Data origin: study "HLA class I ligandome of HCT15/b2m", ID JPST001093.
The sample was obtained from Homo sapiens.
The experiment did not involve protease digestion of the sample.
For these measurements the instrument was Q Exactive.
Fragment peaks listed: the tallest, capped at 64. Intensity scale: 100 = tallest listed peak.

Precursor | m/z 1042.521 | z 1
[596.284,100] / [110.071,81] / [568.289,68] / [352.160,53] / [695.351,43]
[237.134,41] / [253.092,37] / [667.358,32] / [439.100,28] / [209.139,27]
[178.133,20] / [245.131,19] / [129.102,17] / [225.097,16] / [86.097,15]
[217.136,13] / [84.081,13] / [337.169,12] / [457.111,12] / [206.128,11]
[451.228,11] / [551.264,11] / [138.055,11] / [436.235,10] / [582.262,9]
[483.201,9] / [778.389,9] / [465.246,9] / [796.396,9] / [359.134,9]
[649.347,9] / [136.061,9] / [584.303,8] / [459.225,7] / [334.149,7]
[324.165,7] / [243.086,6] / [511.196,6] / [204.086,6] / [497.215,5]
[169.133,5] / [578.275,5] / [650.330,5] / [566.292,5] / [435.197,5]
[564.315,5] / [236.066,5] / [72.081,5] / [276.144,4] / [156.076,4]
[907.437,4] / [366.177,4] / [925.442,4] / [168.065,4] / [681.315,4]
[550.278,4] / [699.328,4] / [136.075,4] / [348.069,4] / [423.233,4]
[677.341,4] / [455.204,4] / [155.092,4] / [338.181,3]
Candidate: LMVDHVTEV [near certain, 99%]
Elemental formula: C45H75N11O15S
Calculated mass: 1041.5165 Da
Intensity explained: 56%
Cleavages seen: 7 of 8
Source protein: Steroid receptor RNA activator 1 (SRA1, Q9HD15)
Protein positions: 171-179
Protein's organism: Homo sapiens
Stretches of unproven order: L1-M2
Interpreted peaks:
584.303	y5
699.328	y6
245.131	b2
459.225	b4
596.284	b5
695.351	b6
796.396	b7
925.442	b8
566.292	y5-H2O
681.315	y6-H2O
578.275	b5-H2O
677.341	b6-H2O
778.389	b7-H2O
907.437	b8-H2O
217.136	a2
568.289	a5
667.358	a6
338.181	HVT internal
352.160	VDH internal
451.228	VDHV internal
483.201	MVDH internal
72.081	imm. V
86.097	imm. L/I
110.071	imm. H